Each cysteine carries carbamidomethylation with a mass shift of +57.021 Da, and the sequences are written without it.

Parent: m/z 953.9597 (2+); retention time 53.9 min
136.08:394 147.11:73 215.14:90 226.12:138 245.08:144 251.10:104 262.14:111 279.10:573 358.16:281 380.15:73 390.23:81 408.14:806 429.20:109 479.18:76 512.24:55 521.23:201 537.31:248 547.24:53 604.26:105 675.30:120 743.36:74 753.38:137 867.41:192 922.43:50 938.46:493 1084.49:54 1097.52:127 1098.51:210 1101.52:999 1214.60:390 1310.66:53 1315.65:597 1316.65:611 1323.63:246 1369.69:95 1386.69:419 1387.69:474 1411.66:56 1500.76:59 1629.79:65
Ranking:
#1 YDELATLYANSEFKDK - 0.99
Chemical formula: C86H127N19O30; Intensity explained: 85%; Bond coverage: 13 of 15; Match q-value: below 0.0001; Source protein: Protein disulfide-isomerase (SMACR_00384, A0A8S8ZR77); Organism: Sordaria macrospora; Precursor neutral mass: 1905.905 Da
Marked peaks: 1101.52 y9, 408.14 b3, 1316.65 y11 isotope, 1315.65 y11, 279.10 b2, 938.46 y8, 1387.69 y12 isotope, 1386.69 y12, 136.08 Imm-Y, 1214.60 y10, 358.16 DEL internal, 537.31 y4, 521.23 b4, 867.41 y7, 245.08 DE internal, 753.38 y6, 675.30 b6-H2O, 262.14 y2, 429.20 DELA internal, 251.10 a2, 1369.69 y12-NH3, 215.14 TL internal, 390.23 y3, 380.15 a3, 147.11 y1, 1084.49 y9-NH3

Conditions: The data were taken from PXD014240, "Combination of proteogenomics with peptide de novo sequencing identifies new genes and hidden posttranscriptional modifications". Sample species: Sordaria macrospora. Experimental condition: strain: R19027 (wild type); genotype: wild type; genome: PRJNA391581; material: mycelium; time: 7 days; medium: BMM liquid medium; method: trypsin digestion, pH 8. The peptides come from proteins digested with trypsin.